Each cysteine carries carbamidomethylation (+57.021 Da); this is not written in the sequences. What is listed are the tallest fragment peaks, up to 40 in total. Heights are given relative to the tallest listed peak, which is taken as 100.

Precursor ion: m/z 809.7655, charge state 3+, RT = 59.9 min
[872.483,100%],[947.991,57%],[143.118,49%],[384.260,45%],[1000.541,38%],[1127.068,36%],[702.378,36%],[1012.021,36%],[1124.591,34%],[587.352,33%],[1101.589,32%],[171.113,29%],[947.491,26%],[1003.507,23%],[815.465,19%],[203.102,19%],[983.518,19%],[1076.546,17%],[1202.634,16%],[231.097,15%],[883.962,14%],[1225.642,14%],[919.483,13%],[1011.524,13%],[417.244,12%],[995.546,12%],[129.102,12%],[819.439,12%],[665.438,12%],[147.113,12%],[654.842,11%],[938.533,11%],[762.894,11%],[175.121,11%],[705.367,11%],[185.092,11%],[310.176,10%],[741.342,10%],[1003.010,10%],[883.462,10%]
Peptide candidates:
1. KGVVPLAGTDGETTTQGLDGLLER: 0.99
Modified residues: none
Theoretical neutral mass: 2426.2653 Da
Precursor error: +3.9 ppm
Explained intensity: 65%
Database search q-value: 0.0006
Order taken from the database: K1-V4, P5-A7, G8-D10, G20-L21, L22-E23
Marked peaks: y1 175.121; y3 417.244; y5 587.352; y6 702.378; y7 815.465; y8 872.483; y9 1000.541; y10 1101.589; y11 1202.634; b4 384.260; b7 665.438; b10 938.533; b11 995.546; b12 1124.591; b13 1225.642; y9-NH3 983.518; b14-H2O++ 654.842; b15-H2O++ 705.367; int. GL-CO 143.118; int. GL 171.113; int. TT-H2O 185.092; int. TT 203.102; int. ET 231.097

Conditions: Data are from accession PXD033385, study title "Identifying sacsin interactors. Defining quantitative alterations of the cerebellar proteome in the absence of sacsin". Species listed for the study: Homo sapiens and Mus musculus. Sample details: strain: C57BL/6; material: cerebellum; genotype: wild type; extract: whole tissue lysate (8 M urea); method: Orbitrap Exploris 480. The digestion used trypsin. The spectra were recorded with HCD fragmentation.